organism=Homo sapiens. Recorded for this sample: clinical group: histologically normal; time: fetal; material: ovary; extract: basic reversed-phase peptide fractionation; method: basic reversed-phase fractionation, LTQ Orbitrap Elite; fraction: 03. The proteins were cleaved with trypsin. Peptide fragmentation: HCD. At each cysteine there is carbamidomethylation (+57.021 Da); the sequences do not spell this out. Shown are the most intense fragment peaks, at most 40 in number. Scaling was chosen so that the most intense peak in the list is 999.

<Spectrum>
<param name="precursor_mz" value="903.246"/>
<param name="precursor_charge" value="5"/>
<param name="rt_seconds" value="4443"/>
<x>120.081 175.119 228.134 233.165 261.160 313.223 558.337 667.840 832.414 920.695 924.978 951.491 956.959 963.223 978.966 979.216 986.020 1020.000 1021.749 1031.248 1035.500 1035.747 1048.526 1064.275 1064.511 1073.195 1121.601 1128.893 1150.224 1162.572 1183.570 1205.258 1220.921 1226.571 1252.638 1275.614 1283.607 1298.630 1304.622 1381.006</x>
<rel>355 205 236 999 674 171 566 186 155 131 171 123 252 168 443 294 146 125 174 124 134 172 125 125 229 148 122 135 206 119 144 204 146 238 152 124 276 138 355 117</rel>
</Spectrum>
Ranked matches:
1. LFIGGLSFETTEESLRNYYEQWGKLTDCVVM(ox)RDPASKR (prob. 90%)
Mods: oxidation on M31
Elemental formula: C199H307N53O63S2
Calculated monoisotopic mass: 4511.1890 Da
Share of listed intensity explained: 50%
Protein match: Heterogeneous nuclear ribonucleoproteins A2/B1 (HNRNPA2B1, P22626)
Residues: 23-60
Precursor neutral mass: 4511.194 Da
Labelled peaks:
120.08	immonium F
175.12	y1
228.13	int(IGG)
233.17	a2
261.16	b2
558.34	y5
667.84	y11^2
832.41	y14^2
924.98	y16^2
1073.20	y26^3
1183.57	y29^3
1226.57	y30^3
1275.61	y31^3
1304.62	y32^3